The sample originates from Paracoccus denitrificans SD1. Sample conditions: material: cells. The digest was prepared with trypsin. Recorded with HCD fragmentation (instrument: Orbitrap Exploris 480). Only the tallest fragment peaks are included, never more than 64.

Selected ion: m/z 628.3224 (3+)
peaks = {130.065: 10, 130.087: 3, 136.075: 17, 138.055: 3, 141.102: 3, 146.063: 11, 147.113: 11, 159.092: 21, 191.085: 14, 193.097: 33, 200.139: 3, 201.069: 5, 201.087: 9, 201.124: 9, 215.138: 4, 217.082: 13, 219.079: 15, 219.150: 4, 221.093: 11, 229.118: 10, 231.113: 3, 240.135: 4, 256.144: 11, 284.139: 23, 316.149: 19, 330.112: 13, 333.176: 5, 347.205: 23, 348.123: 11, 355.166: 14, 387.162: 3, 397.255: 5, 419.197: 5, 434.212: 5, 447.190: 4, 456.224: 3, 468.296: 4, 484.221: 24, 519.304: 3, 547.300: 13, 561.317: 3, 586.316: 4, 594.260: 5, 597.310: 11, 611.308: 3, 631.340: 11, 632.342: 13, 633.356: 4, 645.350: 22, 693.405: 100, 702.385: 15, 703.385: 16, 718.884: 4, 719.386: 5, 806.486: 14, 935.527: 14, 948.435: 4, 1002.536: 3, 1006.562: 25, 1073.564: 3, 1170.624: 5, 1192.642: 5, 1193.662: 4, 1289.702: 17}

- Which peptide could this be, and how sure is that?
  MSEVFPWAEIPQAHLK [high, 99%]

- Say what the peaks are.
  130.09 is y1-NH3, 147.11 is y1, 159.09 is W immonium, 191.09 is a2, 201.07 is b2-H2O, 201.09 is AE internal, 201.12 is EV-CO internal, 217.08 is SE internal, 219.08 is b2, 229.12 is EV internal, 256.14 is PW-CO internal, 284.14 is PW internal, 316.15 is SEV internal, 330.11 is b3-H2O, 347.21 is y6++, 348.12 is b3, 397.26 is y3, 419.20 is a4, 434.21 is PQAH internal, 447.19 is b4, 468.30 is y4, 484.22 is PWAE internal, 547.30 is PQAHL internal, 594.26 is b5, 645.35 is y11++, 693.41 is y6, 718.88 is y12++, 719.39 is y12++ iso1, 806.49 is y7, 935.53 is y8, 948.44 is b8, 1006.56 is y9, 1192.64 is y10, 1289.70 is y11

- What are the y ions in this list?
  y1, y3, y4, y6, y7, y8, y9, y10, y11 and y12.

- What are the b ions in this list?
  b2, b3, b4, b5 and b8.

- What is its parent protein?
  Crotonyl-CoA reductase (Pden_3873, A1B8U5), residues 380 to 395.

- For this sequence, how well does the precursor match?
  The calculated m/z equals 628.3222; accordingly, the error equals +0.3 ppm.